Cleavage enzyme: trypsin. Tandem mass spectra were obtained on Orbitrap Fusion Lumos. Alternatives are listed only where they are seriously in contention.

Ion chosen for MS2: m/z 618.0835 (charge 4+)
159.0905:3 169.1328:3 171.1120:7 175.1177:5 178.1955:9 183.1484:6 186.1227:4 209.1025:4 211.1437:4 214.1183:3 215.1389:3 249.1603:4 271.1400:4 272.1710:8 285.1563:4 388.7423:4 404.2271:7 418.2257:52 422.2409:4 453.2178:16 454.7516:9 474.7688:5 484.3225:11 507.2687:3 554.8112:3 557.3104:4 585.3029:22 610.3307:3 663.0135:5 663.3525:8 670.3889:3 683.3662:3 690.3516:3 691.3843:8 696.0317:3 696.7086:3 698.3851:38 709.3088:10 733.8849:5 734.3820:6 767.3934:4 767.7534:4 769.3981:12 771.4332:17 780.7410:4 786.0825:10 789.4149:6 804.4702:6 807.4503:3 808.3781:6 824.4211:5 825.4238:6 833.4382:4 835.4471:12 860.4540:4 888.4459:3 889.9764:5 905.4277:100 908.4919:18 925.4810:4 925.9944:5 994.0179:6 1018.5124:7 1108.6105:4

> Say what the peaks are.
| m/z | ion |
|---|---|
| 175.1177 | y1 |
| 272.1710 | y2 |
| 186.1227 | y3^2 |
| 484.3225 | y4 |
| 771.4332 | y7 |
| 908.4919 | y8 |
| 454.7516 | y8^2 |
| 1108.6105 | y10 |
| 554.8112 | y10^2 |
| 683.3662 | y12^2 |
| 733.8849 | y13^2 |
| 769.3981 | y14^2 |
| 833.4382 | y15^2 |
| 889.9764 | y16^2 |
| 925.4810 | y17^2 |
| 994.0179 | y18^2 |
| 663.0135 | y18^3 |
| 696.0317 | y19^3 |
| 786.0825 | y22^3 |
| 171.1120 | b2 |
| 285.1563 | b3 |
| 691.3843 | b7 |
| 804.4702 | b8 |
| 610.3307 | y11-17^2 |
| 824.4211 | y15-18^2 |
| 271.1400 | GNV internal |
| 663.3525 | y18^3 13C |
| 734.3820 | y13^2 13C |

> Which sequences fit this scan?
LGNVVHAIQATEQSIHATDLVPR (very strong, 99%)

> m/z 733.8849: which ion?
The peak at m/z 733.8849 belongs to y13^2, i.e. the last 13 residues (TEQSIHATDLVPR), charge 2+.

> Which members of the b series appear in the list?
b2, b3, b7 and b8.

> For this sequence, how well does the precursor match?
The m/z should be 618.0857 in theory, so the error is -3.5 ppm.